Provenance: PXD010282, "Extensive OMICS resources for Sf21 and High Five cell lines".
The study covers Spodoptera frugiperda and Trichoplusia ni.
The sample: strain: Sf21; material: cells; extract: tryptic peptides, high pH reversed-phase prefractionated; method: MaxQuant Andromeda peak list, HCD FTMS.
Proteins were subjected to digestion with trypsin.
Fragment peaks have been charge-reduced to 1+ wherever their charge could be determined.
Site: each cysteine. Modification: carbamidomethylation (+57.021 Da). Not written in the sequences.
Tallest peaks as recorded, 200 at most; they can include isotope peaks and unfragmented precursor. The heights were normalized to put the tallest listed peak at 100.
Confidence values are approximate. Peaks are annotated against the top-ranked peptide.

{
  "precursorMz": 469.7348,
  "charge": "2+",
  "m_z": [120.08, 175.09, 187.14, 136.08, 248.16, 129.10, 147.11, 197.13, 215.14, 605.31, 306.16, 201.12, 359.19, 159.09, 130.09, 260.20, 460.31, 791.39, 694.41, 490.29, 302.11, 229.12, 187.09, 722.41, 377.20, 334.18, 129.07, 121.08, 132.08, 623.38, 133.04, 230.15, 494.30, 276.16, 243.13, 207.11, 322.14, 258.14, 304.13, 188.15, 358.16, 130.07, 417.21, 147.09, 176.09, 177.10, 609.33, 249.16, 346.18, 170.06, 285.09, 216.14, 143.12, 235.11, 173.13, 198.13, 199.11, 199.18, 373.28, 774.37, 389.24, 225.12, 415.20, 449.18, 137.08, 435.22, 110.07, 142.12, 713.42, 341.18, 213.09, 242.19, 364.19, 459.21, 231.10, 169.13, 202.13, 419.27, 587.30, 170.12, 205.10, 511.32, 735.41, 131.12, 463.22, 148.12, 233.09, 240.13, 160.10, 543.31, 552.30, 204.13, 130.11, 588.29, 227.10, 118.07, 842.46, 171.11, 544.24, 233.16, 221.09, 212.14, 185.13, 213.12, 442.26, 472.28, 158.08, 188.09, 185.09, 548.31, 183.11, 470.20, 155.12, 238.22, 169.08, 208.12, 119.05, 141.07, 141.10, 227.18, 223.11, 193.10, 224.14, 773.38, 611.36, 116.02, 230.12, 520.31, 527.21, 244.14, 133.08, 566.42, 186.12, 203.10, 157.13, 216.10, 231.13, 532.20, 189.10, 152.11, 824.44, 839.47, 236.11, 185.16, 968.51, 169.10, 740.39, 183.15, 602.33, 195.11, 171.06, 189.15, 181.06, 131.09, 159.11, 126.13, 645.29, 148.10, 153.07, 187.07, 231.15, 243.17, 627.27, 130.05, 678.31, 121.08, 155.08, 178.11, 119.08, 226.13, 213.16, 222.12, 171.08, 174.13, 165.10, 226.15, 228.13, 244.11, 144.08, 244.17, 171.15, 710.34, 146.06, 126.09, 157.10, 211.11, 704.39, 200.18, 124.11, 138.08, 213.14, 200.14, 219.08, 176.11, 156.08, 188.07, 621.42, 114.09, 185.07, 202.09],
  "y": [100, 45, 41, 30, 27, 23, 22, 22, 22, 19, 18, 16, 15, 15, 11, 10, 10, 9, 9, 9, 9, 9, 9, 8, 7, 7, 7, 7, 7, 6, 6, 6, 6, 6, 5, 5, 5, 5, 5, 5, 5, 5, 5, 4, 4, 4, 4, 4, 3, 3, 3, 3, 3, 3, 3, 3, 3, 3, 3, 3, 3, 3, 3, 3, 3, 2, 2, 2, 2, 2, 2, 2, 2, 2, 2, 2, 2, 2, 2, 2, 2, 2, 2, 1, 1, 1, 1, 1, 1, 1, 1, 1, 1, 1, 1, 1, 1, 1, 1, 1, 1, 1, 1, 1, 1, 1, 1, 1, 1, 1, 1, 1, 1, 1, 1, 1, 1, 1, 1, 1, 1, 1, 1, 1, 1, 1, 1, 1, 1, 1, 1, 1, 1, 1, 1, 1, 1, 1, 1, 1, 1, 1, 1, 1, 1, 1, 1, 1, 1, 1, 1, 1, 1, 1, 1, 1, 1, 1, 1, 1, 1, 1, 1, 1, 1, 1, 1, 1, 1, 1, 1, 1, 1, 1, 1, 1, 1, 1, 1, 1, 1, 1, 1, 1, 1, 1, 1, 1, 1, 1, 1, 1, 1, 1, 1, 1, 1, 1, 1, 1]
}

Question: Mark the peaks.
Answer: 147.11: y1 +K, 248.16: y2 +T, 377.20: y3 +E, 490.29: y4 +I, 605.31: y5 +D, 791.39: y6 +W, 449.18: b3 +FWD, 129.10: y1-H2O, 130.09: y1-NH3, 230.15: y2-H2O, 231.13: y2-NH3, 359.19: y3-H2O, 472.28: y4-H2O, 587.30: y5-H2O, 588.29: y5-NH3, 773.38: y6-H2O, 774.37: y6-NH3, 306.16: a2, 358.16: internal DIE, 415.20: internal WDI, 459.21: internal DIET, 544.24: internal WDIE, 120.08: imm(F), 159.09: imm(W), 121.08: imm(F) M+1, 131.09: y1-NH3 M+1, 148.12: y1 M+1, 160.10: imm(W) M+1, 231.15: y2-H2O M+1, 249.16: y2 M+1

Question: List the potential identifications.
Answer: FWDIETK - 0.99

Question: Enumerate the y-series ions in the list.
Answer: y1, y2, y3, y4, y5 and y6.

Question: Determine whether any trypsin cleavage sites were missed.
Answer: No.

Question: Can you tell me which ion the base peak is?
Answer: m/z 120.08 is due to imm(F), that is, the immonium ion of phenylalanine.